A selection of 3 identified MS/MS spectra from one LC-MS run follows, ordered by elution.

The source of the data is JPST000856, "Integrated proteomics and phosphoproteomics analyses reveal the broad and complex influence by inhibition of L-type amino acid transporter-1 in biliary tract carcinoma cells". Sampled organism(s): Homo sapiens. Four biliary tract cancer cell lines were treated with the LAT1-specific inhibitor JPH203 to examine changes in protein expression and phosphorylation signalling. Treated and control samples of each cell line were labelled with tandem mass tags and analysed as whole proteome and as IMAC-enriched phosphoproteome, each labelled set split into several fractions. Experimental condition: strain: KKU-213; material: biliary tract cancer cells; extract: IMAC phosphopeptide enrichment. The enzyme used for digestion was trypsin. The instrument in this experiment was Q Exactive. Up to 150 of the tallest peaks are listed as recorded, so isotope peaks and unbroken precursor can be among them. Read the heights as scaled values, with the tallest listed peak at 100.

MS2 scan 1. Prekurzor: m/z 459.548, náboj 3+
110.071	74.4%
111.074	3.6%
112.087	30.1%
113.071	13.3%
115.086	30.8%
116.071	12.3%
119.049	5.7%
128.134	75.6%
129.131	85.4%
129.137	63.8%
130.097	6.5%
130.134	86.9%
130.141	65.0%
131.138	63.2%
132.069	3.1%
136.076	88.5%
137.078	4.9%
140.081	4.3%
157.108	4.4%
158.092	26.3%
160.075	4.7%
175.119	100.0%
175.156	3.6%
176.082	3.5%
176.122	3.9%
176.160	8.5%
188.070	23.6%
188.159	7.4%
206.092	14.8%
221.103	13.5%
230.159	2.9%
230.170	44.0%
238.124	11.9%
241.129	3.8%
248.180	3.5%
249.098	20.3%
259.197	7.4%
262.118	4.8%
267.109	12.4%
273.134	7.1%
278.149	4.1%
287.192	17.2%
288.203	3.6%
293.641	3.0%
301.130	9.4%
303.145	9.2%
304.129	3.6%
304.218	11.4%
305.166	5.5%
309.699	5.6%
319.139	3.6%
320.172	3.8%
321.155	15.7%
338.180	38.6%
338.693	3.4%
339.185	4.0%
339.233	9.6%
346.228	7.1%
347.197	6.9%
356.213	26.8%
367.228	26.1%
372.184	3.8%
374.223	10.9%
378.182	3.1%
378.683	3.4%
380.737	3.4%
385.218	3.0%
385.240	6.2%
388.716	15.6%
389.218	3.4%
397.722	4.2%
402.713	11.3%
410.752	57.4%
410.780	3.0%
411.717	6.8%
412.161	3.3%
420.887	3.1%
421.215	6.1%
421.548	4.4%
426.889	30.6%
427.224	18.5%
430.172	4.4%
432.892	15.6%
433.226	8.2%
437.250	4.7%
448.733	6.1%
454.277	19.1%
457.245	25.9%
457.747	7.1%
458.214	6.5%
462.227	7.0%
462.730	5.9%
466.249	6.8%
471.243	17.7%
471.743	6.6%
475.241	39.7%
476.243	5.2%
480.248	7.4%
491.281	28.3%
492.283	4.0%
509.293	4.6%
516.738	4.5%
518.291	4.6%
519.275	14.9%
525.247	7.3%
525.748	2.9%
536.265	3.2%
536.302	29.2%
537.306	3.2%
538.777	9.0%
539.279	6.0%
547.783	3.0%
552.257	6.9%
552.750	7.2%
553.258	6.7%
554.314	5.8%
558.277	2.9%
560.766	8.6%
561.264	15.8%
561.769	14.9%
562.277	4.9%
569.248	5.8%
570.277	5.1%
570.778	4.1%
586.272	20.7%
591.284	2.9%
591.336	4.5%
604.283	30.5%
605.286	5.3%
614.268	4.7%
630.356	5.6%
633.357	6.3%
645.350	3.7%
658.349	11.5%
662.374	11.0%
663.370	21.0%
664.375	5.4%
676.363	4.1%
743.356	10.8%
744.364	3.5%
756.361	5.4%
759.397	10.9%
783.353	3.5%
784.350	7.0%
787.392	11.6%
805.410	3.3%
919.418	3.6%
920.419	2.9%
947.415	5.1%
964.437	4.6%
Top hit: (tmt)-GS(ph)YREHYR
Probability: 0.99
Chemical formula: C54[13C]4H87N17[15N]O19P | Source protein: Dual specificity protein kinase CLK2 (CLK2, P49760)
Assignments: 110.071 [imm H], 111.074 [imm H isotope], 112.087 [imm R-NH3], 128.134 [reporter], 129.131 [reporter], 129.137 [reporter], 130.134 [reporter], 130.141 [reporter], 131.138 [reporter], 136.076 [imm Y], 137.078 [imm Y isotope], 157.108 [y1-H2O], 158.092 [y1-NH3], 175.119 [y1], 176.122 [y1 isotope], 230.170 [cleaved tag], 238.124 [y3²⁺], 249.098 [int. EH-H2O], 259.197 [a1], 267.109 [int. EH], 273.134 [int. HY-CO], 287.192 [b1], 293.641 [y4-H2O²⁺], 301.130 [int. HY], 320.172 [y2-H2O], 321.155 [y2-NH3], 338.180 [y2], 339.185 [y2 isotope], 356.213 [b2-H3PO4], 372.184 [y5-NH3²⁺], 402.713 [b5-H3PO4²⁺], 412.161 [int. EHY-H2O], 426.889 [precursor-H3PO4³⁺], 427.224 [precursor-H3PO4³⁺ isotope], 430.172 [int. EHY], 462.227 [y6²⁺], 462.730 [y6²⁺ isotope], 471.243 [b6-H3PO4²⁺], 471.743 [b6-H3PO4²⁺ isotope], 475.241 [y3], 476.243 [y3 isotope], 519.275 [b3-H3PO4], 586.272 [y4-H2O], 604.283 [y4], 605.286 [y4 isotope], 743.356 [y5-NH3], 744.364 [y5-NH3 isotope]

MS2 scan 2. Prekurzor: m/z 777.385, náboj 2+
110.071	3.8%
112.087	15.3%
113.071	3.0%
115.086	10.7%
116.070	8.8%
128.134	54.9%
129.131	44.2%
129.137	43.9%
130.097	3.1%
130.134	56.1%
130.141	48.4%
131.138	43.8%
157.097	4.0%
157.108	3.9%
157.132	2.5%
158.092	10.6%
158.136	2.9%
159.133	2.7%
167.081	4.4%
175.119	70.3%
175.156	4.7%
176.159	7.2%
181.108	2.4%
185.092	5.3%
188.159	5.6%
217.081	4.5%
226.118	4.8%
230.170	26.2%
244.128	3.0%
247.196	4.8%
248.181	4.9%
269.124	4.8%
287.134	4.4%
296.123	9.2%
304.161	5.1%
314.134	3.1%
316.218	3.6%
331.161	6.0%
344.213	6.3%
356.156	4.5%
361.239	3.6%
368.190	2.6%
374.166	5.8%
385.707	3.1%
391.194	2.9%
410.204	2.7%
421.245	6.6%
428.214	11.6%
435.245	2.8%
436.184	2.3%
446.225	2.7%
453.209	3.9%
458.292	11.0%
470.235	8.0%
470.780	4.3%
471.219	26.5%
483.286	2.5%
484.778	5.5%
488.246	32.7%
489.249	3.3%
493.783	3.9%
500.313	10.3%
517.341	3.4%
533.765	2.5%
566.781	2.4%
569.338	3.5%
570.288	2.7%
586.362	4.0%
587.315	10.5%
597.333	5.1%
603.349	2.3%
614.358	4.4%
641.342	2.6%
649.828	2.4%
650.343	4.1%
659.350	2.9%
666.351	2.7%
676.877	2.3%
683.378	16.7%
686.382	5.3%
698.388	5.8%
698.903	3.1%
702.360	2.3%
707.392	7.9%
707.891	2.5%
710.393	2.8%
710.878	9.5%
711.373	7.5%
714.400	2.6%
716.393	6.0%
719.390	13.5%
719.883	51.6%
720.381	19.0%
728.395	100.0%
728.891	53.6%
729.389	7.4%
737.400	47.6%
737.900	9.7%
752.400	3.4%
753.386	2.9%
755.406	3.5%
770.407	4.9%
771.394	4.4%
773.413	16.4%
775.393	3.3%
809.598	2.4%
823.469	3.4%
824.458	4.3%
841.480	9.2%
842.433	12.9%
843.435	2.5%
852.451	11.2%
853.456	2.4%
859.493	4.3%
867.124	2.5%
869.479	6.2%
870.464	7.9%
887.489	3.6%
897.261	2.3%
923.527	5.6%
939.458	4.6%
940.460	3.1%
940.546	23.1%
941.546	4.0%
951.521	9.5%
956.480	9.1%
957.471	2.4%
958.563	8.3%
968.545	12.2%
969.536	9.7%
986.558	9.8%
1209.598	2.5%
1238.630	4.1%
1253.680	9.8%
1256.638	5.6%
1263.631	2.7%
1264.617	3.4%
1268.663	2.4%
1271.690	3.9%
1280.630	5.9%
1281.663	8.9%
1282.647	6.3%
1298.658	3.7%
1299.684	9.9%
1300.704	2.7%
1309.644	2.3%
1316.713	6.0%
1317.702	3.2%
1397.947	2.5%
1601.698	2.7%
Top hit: (tmt)-NRNS(ph)SVVPSER
Probability: 0.95
Chemical formula: C57[13C]4H106N20[15N]O24P | Source protein: Receptor-type tyrosine-protein phosphatase gamma (PTPRG, P23470)
Assignments: 112.087 [imm R-NH3], 128.134 [reporter], 129.131 [reporter], 129.137 [reporter], 130.134 [reporter], 130.141 [reporter], 131.138 [reporter], 157.097 [int. PS-CO], 157.108 [y1-H2O], 158.092 [y1-NH3], 167.081 [int. PS-H2O], 175.119 [y1], 185.092 [int. PS], 217.081 [int. SE], 230.170 [cleaved tag], 287.134 [y2-NH3], 296.123 [int. PSE-H2O], 304.161 [y2], 314.134 [int. PSE], 316.218 [a1], 344.213 [b1], 374.166 [y3-NH3], 385.707 [b5-H3PO4²⁺], 391.194 [y3], 435.245 [b6-H3PO4²⁺], 470.235 [y4-H2O], 471.219 [y4-NH3], 483.286 [b2-NH3], 484.778 [b7-H3PO4²⁺], 488.246 [y4], 489.249 [y4 isotope], 500.313 [b2], 533.765 [b7²⁺], 570.288 [y5-NH3], 586.362 [a3], 587.315 [y5], 597.333 [b3-NH3], 614.358 [b3], 641.342 [b10-H3PO4²⁺], 683.378 [b4-H3PO4], 686.382 [y6], 728.395 [precursor-H3PO4²⁺], 728.891 [precursor-H3PO4²⁺ isotope], 729.389 [precursor-H3PO4²⁺ 2nd isotope], 755.406 [y7-H2O], 770.407 [b5-H3PO4], 773.413 [y7], 842.433 [y8-H3PO4], 843.435 [y8-H3PO4 isotope], 869.479 [b6-H3PO4], 956.480 [y9-H3PO4], 968.545 [b7-H3PO4], 1281.663 [b10-H3PO4]

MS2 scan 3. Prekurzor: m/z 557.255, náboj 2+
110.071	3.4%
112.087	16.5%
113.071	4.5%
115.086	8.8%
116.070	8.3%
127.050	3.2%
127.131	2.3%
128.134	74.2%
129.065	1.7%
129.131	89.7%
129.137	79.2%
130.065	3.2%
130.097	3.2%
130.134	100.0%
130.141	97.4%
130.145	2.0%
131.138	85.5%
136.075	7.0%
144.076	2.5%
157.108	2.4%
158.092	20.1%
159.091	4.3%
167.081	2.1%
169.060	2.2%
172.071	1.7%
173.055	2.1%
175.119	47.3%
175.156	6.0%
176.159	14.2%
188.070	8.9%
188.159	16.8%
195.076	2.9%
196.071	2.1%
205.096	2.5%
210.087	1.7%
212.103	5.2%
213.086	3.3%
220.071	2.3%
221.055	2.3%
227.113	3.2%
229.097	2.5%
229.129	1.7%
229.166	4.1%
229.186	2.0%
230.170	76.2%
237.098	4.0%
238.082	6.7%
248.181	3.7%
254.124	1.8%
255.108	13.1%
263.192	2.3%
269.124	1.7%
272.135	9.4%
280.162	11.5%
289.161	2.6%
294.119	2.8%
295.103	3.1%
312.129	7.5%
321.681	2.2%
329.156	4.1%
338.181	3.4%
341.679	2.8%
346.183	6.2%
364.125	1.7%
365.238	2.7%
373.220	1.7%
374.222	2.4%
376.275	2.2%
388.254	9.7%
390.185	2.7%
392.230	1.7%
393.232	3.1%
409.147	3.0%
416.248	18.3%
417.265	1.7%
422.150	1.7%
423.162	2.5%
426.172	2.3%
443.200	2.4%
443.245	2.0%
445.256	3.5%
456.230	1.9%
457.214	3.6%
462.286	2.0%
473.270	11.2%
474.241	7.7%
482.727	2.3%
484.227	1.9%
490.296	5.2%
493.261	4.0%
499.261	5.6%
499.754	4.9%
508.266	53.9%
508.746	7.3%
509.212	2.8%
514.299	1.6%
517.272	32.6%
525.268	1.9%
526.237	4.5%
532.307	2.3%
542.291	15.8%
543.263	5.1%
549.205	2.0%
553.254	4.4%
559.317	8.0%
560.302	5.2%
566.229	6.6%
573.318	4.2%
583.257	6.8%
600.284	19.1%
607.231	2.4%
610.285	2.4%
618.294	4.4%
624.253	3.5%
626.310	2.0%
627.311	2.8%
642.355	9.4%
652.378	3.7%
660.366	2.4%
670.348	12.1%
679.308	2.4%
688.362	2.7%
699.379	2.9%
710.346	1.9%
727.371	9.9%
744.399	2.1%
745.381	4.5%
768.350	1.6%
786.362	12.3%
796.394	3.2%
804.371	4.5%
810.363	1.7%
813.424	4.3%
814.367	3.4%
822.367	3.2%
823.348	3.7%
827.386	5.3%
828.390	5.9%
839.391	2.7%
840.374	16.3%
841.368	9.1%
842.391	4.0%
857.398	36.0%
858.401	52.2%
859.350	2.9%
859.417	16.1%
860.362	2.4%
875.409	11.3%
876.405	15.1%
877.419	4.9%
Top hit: (tmt)-WGS(ph)QGNR
Probability: 0.99
Chemical formula: C41[13C]4H70N14[15N]O16P | Source protein: Differentially expressed in FDCP 6 homolog (DEF6, Q9H4E7)
Assignments: 112.087 [imm R-NH3], 127.131 [reporter], 128.134 [reporter], 129.131 [reporter], 129.137 [reporter], 130.134 [reporter], 130.141 [reporter], 130.145 [reporter], 131.138 [reporter], 157.108 [y1-H2O], 158.092 [y1-NH3], 159.091 [imm W], 175.119 [y1], 230.170 [cleaved tag], 272.135 [y2-NH3], 289.161 [y2], 329.156 [y3-NH3], 346.183 [y3], 388.254 [a1], 416.248 [b1], 456.230 [y4-H2O], 457.214 [y4-NH3], 473.270 [b2], 474.241 [y4], 508.266 [precursor-H3PO4²⁺], 542.291 [b3-H3PO4], 543.263 [y5-H3PO4], 600.284 [y6-H3PO4], 670.348 [b4-H3PO4], 727.371 [b5-H3PO4]